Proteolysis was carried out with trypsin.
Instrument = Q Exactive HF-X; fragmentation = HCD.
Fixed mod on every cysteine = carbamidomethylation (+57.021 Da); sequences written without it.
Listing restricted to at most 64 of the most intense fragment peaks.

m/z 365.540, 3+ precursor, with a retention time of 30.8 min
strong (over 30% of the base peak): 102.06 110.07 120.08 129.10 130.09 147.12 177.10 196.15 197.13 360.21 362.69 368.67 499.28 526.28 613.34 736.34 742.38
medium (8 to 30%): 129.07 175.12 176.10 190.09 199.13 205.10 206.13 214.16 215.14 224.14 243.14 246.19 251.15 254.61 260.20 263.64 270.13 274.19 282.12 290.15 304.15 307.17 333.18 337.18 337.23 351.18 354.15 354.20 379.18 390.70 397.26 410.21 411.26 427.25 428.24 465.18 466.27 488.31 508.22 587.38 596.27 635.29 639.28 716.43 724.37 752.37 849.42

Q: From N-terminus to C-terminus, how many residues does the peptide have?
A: A total of 10 residues.

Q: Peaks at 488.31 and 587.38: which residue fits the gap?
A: The two peaks differ by 99.07; this matches valine (V), residue mass 99.07.

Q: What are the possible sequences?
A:
1. PSGHEVELVK 99%

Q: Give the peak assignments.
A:
- imm. E, 102.06
- imm. H, 110.07
- y1-H2O, 129.10
- y1-NH3, 130.09
- y1, 147.12
- b4++, 190.09
- y2, 246.19
- b5++, 254.61
- int(SGH), 282.12
- b6++, 304.15
- y9+++, 333.18
- a4, 351.18
- b7++, 368.67
- b4, 379.18
- y7++, 427.25
- y4, 488.31
- y9++, 499.28
- b5, 508.22
- y5, 587.38
- y6, 716.43
- b7, 736.34
- b8, 849.42